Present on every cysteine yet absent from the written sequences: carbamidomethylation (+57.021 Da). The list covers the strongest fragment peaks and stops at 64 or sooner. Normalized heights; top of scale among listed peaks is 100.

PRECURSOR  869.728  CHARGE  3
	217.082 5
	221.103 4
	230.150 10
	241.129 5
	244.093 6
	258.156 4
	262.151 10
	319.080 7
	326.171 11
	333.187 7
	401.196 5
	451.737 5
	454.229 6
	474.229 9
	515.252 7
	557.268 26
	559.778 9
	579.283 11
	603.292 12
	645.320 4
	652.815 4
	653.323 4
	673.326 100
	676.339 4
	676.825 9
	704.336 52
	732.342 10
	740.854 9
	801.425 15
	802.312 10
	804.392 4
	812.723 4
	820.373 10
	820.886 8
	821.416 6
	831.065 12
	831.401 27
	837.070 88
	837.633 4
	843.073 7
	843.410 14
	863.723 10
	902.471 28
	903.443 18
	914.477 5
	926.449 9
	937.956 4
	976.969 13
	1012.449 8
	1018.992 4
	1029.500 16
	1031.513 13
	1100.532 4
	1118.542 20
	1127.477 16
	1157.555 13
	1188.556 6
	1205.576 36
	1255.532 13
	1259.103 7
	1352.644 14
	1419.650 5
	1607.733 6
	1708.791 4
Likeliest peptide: no peptide assigned
Measured neutral mass: 2606.162 Da

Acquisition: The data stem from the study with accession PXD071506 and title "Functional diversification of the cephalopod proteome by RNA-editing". Organisms in this study: Homo sapiens and Doryteuthis pealeii. The study examines how extensive ADAR-mediated RNA editing (protein recoding) in the squid Doryteuthis pealeii reshapes the proteome, covering protein abundance, stability, subcellular localization, post-translational modifications and enzyme activity. It uses multi-protease abundance proteomics, phosphoproteomics and solvent-shift assays, with follow-up functional work on edited variants of the E3 ligase MARCHF5. Protease used: trypsin. Recorded with HCD fragmentation (instrument: Orbitrap Exploris 480).